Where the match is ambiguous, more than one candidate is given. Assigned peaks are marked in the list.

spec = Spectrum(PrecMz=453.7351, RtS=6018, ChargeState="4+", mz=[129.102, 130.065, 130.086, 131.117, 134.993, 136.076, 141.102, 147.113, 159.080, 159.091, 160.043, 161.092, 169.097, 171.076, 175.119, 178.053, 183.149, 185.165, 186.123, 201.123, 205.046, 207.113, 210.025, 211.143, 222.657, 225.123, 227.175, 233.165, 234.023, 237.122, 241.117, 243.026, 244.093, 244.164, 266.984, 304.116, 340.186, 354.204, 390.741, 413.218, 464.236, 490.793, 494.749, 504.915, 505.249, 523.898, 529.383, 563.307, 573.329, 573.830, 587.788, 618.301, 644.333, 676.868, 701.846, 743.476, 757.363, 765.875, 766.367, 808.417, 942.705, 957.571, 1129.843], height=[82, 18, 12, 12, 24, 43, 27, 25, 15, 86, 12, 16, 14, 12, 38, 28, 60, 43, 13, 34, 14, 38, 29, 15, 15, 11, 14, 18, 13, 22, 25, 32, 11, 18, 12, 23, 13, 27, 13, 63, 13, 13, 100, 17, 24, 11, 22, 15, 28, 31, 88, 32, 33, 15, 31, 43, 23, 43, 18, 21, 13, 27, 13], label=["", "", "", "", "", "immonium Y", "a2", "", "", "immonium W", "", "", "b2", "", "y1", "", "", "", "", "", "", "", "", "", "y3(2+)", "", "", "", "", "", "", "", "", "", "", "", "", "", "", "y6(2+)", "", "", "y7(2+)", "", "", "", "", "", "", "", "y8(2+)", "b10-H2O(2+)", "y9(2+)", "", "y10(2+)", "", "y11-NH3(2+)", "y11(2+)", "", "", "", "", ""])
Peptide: APIQDIWYHEDRIR
Estimated probability: 0.99
PTMs: none
Calculated mass: 1810.9115 Da
Precursor mass error: -0.1 ppm
Backbone bonds with an ion: 9 of 13
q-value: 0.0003
Stretches of unproven order: A1-P2, H9-D11, R12-I13

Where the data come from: Species in the dataset: Homo sapiens and Mus musculus. Cleaved with trypsin. These spectra were measured on Q Exactive.